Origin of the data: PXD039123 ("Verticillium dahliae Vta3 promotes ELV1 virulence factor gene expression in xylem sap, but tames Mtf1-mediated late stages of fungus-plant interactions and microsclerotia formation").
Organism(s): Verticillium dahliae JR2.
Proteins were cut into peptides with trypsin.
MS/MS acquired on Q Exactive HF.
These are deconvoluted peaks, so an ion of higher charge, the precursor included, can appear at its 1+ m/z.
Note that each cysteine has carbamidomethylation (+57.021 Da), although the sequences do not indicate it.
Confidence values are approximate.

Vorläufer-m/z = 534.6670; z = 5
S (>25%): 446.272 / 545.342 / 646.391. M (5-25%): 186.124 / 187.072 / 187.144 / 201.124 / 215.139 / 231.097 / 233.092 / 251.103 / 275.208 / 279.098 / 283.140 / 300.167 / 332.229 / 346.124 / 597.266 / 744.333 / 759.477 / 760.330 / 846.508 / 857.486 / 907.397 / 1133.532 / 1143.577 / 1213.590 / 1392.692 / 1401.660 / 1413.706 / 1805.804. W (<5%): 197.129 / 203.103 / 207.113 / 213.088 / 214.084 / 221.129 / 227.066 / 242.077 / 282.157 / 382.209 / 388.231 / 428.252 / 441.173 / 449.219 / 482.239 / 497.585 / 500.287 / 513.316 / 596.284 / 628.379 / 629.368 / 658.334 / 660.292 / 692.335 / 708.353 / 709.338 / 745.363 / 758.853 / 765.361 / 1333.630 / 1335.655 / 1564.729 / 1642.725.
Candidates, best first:
  YDSTHGVFKGEITEDGSSLTVNGKK [99%]
Chemical formula: C115H181N31O42
Intensity explained: 66%
Bond coverage: 11 of 24
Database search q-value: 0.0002
Assigned peaks: KG internal (186.12), GE internal (187.07), IT-CO internal (187.14), IT-H2O internal (197.13), SL internal (201.12), TE-CO internal (203.10), TE-H2O internal (213.09), IT internal (215.14), TE internal (231.10), a2 (251.10), y2 (275.21), b2 (279.10), NGK internal (300.17), y3 (332.23), TED internal (346.12), KGEI internal (428.25), DSTH internal (441.17), y4 (446.27), y5 (545.34), y6-H2O (628.38), y6-NH3 (629.37), y6 (646.39), b13-H2O++ (709.34), y7 (759.48), b7 (760.33), y8 (846.51), b8 (907.40), b14 (1564.73), b17-H2O (1805.80)